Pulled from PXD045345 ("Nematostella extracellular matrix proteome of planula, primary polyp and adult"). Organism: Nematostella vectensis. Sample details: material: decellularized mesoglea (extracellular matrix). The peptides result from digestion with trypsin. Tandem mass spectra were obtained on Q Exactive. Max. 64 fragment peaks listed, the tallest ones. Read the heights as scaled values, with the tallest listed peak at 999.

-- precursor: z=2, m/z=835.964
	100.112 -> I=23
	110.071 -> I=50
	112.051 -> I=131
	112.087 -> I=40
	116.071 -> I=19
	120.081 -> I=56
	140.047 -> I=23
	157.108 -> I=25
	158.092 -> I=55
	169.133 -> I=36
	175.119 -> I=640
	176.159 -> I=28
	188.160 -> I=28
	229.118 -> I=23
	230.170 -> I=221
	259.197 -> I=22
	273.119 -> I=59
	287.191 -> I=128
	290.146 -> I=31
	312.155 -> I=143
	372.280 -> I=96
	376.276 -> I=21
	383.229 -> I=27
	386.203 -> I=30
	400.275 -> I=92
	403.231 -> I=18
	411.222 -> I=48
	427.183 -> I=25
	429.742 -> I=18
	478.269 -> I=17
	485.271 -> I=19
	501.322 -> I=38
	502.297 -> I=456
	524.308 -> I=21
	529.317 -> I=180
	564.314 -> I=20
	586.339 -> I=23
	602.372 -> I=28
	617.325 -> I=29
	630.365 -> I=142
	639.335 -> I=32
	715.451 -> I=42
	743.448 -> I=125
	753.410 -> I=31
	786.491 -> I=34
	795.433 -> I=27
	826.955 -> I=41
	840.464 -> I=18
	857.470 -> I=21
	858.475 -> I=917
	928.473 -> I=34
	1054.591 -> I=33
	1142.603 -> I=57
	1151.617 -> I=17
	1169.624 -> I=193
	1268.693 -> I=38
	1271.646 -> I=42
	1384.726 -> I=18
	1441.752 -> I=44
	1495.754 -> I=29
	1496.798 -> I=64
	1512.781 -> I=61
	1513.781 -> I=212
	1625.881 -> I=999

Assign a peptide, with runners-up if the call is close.
(+229.16)-GLETLDPVDVLDR
Est. probability: 99%

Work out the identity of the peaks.
Imm-R-NH3 at 112.087, y1-H2O at 157.108, y1-NH3 at 158.092, y1 at 175.119, int(LD) at 229.118, intact tag at 230.170, a1 at 259.197, y2-NH3 at 273.119, b1 at 287.191, y2 at 290.146, int(DPV) at 312.155, a2 at 372.280, y3-NH3 at 386.203, b2 at 400.275, y3 at 403.231, int(PVDV) at 411.222, int(DPVD) at 427.183, y4-NH3 at 485.271, a3 at 501.322, y4 at 502.297, int(PVDVL) at 524.308, b3 at 529.317, a4 at 602.372, y5 at 617.325, b4 at 630.365, int(PVDVLD) at 639.335, a5 at 715.451, b5 at 743.448, y7-H2O at 795.433, prec-H2O²⁺ at 826.955, b6-H2O at 840.464, b6 at 858.475, y8 at 928.473, b8 at 1054.591, y10 at 1142.603, b9-H2O at 1151.617, b9 at 1169.624, b10 at 1268.693, y11 at 1271.646, y12 at 1384.726, b12 at 1496.798